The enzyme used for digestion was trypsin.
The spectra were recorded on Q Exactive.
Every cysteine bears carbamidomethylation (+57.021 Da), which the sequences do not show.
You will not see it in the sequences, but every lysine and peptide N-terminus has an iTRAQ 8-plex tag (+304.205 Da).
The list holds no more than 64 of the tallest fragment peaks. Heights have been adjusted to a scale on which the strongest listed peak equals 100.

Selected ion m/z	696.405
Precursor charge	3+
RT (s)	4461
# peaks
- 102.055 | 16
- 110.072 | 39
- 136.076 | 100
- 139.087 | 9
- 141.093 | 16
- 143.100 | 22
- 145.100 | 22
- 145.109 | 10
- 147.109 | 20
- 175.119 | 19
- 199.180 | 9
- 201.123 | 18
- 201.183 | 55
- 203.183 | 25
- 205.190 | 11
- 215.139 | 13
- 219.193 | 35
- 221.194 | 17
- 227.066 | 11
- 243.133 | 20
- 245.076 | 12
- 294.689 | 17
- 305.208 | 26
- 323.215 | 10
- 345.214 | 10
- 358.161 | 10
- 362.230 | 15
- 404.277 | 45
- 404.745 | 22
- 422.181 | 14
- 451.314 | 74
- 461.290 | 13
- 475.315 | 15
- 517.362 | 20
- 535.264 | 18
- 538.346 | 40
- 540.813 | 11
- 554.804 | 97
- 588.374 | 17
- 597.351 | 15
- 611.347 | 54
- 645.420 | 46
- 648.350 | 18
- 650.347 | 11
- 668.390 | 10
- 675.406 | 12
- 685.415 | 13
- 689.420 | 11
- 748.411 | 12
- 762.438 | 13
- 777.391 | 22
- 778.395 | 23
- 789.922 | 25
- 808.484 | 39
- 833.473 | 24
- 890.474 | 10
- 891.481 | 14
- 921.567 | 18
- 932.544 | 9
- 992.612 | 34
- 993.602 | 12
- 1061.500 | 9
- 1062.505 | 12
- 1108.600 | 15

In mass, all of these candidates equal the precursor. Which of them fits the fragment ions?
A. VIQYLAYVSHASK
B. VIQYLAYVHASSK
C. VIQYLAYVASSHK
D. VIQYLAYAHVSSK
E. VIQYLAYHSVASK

Option C: VIQYLAYVASSHK. Tally of matched b and y ions: 10 for A, 10 for B, 13 for C, 9 for D and 9 for E.

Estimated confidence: very strong
Peak labels: 110.072 [immonium H], 136.076 [immonium Y], 294.689 [y2(2+)], 404.277 [b1], 451.314 [y1], 517.362 [b2], 588.374 [y2], 645.420 [b3], 675.406 [y3], 762.438 [y4], 808.484 [b4], 833.473 [y5], 921.567 [b5], 932.544 [y6], 992.612 [b6]